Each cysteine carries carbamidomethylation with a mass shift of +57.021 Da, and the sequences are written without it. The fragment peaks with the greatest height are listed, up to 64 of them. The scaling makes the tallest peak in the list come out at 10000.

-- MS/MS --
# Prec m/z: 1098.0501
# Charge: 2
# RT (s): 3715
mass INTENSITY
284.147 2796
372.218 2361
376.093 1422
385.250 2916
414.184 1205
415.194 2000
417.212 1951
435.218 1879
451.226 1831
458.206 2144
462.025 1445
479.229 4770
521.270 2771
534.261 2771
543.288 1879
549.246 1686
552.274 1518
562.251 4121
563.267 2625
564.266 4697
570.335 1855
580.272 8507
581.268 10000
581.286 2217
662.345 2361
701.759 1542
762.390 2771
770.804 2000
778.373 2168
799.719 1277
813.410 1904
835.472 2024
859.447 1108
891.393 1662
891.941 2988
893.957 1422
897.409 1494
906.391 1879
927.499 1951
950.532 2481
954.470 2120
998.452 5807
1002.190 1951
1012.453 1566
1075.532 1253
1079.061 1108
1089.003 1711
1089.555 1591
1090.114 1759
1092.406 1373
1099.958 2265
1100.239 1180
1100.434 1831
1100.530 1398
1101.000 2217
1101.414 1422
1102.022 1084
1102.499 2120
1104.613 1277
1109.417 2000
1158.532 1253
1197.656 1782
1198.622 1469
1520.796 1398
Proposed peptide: PAFYTPTGYGTLVQEGGAPIR (very low, 35%)
Interpreted peaks:
- y3, 385.250
- b4, 479.229
- y6, 570.335
- b5, 580.272
- b7, 778.373
- b9, 998.452
- precursor-NH3(2+), 1089.555
- y12, 1197.656

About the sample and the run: Sample details: organism: Macaca fascicularis; material: sperm. For digestion, trypsin was used. The peptides were measured on timsTOF Pro.